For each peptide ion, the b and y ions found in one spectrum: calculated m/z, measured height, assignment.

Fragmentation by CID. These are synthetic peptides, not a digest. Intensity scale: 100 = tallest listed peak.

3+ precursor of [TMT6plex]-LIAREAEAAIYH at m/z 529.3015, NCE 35
156.077/7 y1
319.140/7 y2
342.242/2 b4++
343.254/1 b1
456.338/1 b2
506.803/3 b7++
542.322/5 b8++
574.298/2 y5
577.840/29 b9++
634.382/57 b10++
703.341/4 y6
715.914/100 b11++
1154.673/4 b9
1267.757/3 b10

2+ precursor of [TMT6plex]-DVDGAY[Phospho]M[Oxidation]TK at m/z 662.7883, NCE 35
248.160/12 y2
345.197/15 b1
395.196/4 y3
441.159/2 y7++
444.266/9 b2
490.693/7 y8++
559.292/100 b3
616.314/14 b4
638.226/15 y4
687.351/16 b5
709.263/2 y5
766.284/66 y6
881.311/6 y7
930.381/17 b6
980.379/7 y8
1077.416/13 b7
1178.464/6 b8

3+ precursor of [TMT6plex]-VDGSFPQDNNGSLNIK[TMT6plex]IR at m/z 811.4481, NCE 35
323.234/1 y3++
329.239/5 b1
379.776/2 y4++
436.798/1 y5++
444.266/30 b2
493.340/2 y6++
501.287/3 b3
536.856/3 y7++
565.366/6 y8++
588.319/11 b4
622.388/6 y9++
645.461/6 y3
679.409/100 y10++
735.387/38 b5
736.923/17 y11++
758.545/16 y4
800.952/11 y12++
832.440/2 b6
849.478/18 y13++
872.588/7 y5
923.013/7 y14++
960.499/5 b7
966.529/5 y15++
985.672/8 y6
995.039/56 y16++
1052.553/22 y17++
1072.704/8 y7
1075.526/33 b8
1129.725/29 y8
1189.569/2 b9
1243.768/3 y9
1303.612/2 b10
1357.811/4 y10
1360.633/1 b11
1472.838/2 y11
1697.950/2 y13

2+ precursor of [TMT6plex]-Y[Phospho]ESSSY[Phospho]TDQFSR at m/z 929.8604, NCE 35
377.180/1 y6++
409.219/9 y3
473.200/15 b1
537.278/100 y4
542.211/1 y8++
602.242/33 b2
629.243/2 y10++
652.305/17 y5
689.274/7 b3
753.353/15 y6
776.307/7 b4
863.339/69 b5
996.382/10 y7
1083.414/12 y8
1106.368/3 b6
1170.446/12 y9
1207.416/7 b7
1257.478/20 y10
1322.443/78 b8
1386.521/4 y11
1450.501/12 b9
1597.570/7 b10
1684.602/3 b11

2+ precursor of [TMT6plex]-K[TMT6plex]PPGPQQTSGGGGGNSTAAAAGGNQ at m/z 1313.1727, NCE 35
517.237/2 y6
587.428/100 b1
588.274/19 y7
659.311/2 y8
684.481/3 b2
775.938/1 b12++
804.449/1 b13++
838.555/6 b4
889.981/3 b15++
933.497/4 b16++
984.021/8 b17++
1018.455/2 y12
1055.058/35 b19++
1063.666/6 b6
1075.476/1 y13
1090.577/44 b20++
1126.095/38 b21++
1132.498/1 y14
1154.606/11 b22++
1183.117/8 b23++
1189.519/2 y15
1191.725/10 b7
1240.138/33 b24++
1246.541/4 y16
1292.773/5 b8
1379.805/6 b9
1434.620/3 y18
1436.826/5 b10
1493.848/5 b11
1550.869/4 b12
1607.891/3 b13
1664.912/8 b14
1778.955/6 b15
1787.790/3 y21
1844.812/6 y22
1865.987/3 b16
1941.865/2 y23
1967.035/4 b17

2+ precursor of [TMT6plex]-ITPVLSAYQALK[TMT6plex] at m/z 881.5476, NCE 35
343.254/34 b1
376.276/30 y1
444.302/47 b2
489.360/16 y2
541.355/2 b3
560.397/20 y3
561.840/6 y8++
611.374/1 y9++
640.423/25 b4
659.900/10 y10++
688.456/16 y4
710.424/4 y11++
753.507/27 b5
840.539/19 b6
851.519/34 y5
911.576/16 b7
922.556/26 y6
1009.588/44 y7
1074.640/12 b8
1122.672/27 y8
1202.698/11 b9
1221.740/4 y9
1273.735/12 b10
1318.793/100 y10
1386.819/17 b11
1419.841/41 y11

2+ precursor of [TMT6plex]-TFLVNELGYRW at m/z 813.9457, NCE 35
331.218/24 b1
361.198/4 y2
478.286/40 b2
524.262/4 y3
581.283/16 y4
591.370/68 b3
690.439/60 b4
694.367/88 y5
711.901/64 b10++
804.482/28 b5
823.410/8 y6
933.524/100 b6
937.453/52 y7
1036.521/52 y8
1046.608/36 b7
1103.630/36 b8
1149.605/36 y9
1266.693/16 b9
1296.674/48 y10

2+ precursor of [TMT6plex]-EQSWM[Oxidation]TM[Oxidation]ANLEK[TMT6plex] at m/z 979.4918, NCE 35
376.276/100 y1
732.445/100 y4
907.418/100 b5
1582.708/100 b11

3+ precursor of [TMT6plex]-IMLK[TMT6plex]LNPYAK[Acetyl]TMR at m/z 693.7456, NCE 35
343.254/9 b1
407.207/2 y3
454.737/2 y7++
472.822/20 b4++
474.295/8 b2
529.364/16 b5++
577.313/6 y4
586.385/100 b6++
587.379/20 b3
634.912/5 b7++
648.350/9 y5
716.444/14 b8++
746.929/7 y10++
751.962/16 b9++
803.471/11 y11++
811.413/4 y6
837.015/7 b10++
868.991/37 y12++
887.539/9 b11++
908.466/47 y7
944.637/4 b4
953.059/7 b12++
1022.509/13 y8
1057.721/2 b5
1135.593/7 y9
1171.764/4 b6

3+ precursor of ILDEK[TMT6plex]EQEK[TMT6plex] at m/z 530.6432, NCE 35
227.175/11 b2
253.163/1 y2++
317.192/7 y3++
342.202/8 b3
376.276/60 y1
381.713/2 y4++
414.755/21 b5++
471.245/17 b4
479.276/30 b6++
505.318/88 y2
543.306/36 b7++
560.342/15 y5++
607.827/22 b8++
624.864/25 y6++
633.377/29 y3
682.377/100 y7++
738.919/4 y8++
762.419/15 y4
828.503/6 b5
957.545/4 b6

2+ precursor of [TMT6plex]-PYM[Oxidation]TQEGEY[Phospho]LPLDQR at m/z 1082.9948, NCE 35
303.178/9 y2
418.204/5 y3
490.286/6 b2
531.289/1 y4
628.341/23 y5
637.322/3 b3
738.369/3 b4
741.425/6 y6
838.355/2 y13++
866.428/6 b5
919.887/1 y14++
984.455/9 y7
995.471/23 b6
1052.492/100 b7
1113.498/2 y8
1170.519/19 y9
1181.535/8 b8
1299.562/1 y10
1424.564/6 b9
1528.668/4 y12
1537.648/17 b10
1634.701/1 b11
1675.703/1 y13
1747.785/5 b12
1862.812/35 b13
1990.871/3 b14